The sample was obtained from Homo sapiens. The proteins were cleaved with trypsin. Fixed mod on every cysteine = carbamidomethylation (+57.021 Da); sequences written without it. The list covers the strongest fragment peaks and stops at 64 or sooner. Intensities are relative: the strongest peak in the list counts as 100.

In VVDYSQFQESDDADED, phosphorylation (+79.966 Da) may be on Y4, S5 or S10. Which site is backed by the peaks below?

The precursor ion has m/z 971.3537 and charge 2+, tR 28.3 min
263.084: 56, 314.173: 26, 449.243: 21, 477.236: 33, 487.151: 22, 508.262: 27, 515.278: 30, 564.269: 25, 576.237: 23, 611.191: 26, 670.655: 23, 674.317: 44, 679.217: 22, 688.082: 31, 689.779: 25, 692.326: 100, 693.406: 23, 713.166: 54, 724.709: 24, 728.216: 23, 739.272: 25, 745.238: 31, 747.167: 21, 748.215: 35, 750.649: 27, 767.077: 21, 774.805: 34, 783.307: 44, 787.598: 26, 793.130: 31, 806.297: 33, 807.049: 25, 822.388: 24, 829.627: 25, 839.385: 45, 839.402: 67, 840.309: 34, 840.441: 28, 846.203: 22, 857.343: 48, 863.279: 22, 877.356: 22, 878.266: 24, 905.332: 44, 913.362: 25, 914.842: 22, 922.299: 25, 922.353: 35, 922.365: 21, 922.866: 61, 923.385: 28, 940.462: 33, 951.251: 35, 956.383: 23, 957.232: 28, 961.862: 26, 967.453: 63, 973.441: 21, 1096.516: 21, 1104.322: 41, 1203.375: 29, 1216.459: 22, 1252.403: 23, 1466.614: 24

Site assignment: S10 (VVDYSQFQES[Phospho]DDADED). It is S10, and not S5, that fits b6 at 692.326, b7 at 839.402 and b8 at 967.453. A fit to b6 at 692.326, b7 at 839.402 and b8 at 967.453 is obtained with S10 and not with Y4.

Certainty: very high, 99%
Fragment annotation:
ion	m/z
b6	692.326
b7	839.402
b8	967.453
y2	263.084
b6-18	674.317
y7-98	748.215
b4	477.236
y8-18	957.232
b3	314.173
b5	564.269
b13-98	1466.614
y7	846.203
y6	679.217
prec-98^2	922.365
b9	1096.516
a4	449.243